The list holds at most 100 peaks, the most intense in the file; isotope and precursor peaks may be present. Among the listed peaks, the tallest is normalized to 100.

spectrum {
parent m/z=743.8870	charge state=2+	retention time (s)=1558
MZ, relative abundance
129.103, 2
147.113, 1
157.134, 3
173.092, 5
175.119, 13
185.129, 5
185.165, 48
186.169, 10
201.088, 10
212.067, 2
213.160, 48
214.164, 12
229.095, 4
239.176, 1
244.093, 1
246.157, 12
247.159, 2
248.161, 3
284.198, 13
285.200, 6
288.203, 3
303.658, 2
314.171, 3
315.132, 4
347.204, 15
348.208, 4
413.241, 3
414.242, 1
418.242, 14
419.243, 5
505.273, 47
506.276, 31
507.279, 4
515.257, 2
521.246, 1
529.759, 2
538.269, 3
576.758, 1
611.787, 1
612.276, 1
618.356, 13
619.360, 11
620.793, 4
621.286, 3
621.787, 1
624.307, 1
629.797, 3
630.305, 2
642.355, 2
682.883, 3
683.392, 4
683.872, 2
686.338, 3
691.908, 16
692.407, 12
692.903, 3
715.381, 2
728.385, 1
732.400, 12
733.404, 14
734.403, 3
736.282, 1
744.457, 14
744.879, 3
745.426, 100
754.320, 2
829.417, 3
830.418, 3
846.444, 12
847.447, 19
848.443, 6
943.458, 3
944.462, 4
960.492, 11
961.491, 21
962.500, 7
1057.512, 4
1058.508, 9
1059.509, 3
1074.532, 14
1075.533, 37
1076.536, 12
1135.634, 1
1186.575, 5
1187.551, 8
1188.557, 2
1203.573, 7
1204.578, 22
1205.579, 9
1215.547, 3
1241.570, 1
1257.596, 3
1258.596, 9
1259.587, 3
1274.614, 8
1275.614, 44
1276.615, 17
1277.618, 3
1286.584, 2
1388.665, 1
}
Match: VLAENNNNISATAR - 0.99
Modifications: none; Monoisotopic mass: 1485.7536 Da; Precursor mass error: +4.0 ppm; Share of listed intensity explained: 46%; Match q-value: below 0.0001
Ions assigned: 175.119 y1 +R | 246.157 y2 +A | 347.204 y3 +T | 418.242 y4 +A | 505.273 y5 +S | 618.356 y6 +I | 732.400 y7 +N | 846.444 y8 +N | 960.492 y9 +N | 1074.532 y10 +N | 1203.573 y11 +E | 1274.614 y12 +A | 213.160 b2 +VL | 284.198 b3 +A | 413.241 b4 +E | 715.381 y7-NH3 | 829.417 y8-NH3 | 943.458 y9-NH3 | 1057.512 y10-NH3 | 1257.596 y12-NH3 | 624.307 b6-NH3 | 185.165 a2 | 157.134 int(LA-CO) | 173.092 int(AT) | 185.129 int(LA) | 201.088 int(AE) | 229.095 int(NN) | 244.093 int(EN) | 314.171 int(LAE) | 315.132 int(AEN) | 186.169 a2 13C | 214.164 b2 13C | 247.159 y2 13C | 348.208 y3 13C | 414.242 b4 13C | 419.243 y4 13C | 506.276 y5 13C | 507.279 y5 13C2 | 830.418 y8-NH3 13C

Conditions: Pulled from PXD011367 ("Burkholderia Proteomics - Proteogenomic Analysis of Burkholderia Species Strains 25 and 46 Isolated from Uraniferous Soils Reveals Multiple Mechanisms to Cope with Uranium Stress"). Biological source: Burkholderia sp. H5.7(2011). Sample details: strain: SRS-46; genome: SAMN08567954; material: cells; treatment: uranyl nitrate; dose: 1000 µM uranium; time: 1 day; medium: 4 M medium with 0.04% yeast extract. Digestion of the proteins employed trypsin. Instrument for these spectra: Q Exactive.